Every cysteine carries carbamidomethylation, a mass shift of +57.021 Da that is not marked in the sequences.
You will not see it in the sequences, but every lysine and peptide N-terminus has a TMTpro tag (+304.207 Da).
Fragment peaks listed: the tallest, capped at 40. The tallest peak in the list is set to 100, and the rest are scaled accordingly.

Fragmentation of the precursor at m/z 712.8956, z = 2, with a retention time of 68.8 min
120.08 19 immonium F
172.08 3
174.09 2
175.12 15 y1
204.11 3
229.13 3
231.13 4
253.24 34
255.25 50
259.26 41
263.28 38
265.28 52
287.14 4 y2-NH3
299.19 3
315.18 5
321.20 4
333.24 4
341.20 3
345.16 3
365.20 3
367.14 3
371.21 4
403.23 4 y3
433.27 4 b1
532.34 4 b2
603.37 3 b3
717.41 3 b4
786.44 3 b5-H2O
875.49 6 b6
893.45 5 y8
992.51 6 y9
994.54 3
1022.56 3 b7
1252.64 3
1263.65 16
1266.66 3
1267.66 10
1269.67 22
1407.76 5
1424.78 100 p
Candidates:
1) QVANSAFVER (good, 95%)
Modified residues: only the fixed ones
Molecular formula: C56[13C]7H102N16[15N]2O19
Matched intensity: 35%
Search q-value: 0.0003
Neutral mass: 1423.777 Da
Specificity: one end was not made by the enzyme
Order not shown by the fragments: S5-A6, V8-E9

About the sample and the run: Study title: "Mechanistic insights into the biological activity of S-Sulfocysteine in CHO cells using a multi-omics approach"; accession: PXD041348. Sample: Cricetulus griseus. Sample conditions: run type: fraction series; strain: CHO-K1 GS; material: cells; extract: tryptic peptides, high pH reversed-phase fraction; fraction: fraction 2. For digestion, trypsin was used. Spectra from timsTOF Pro.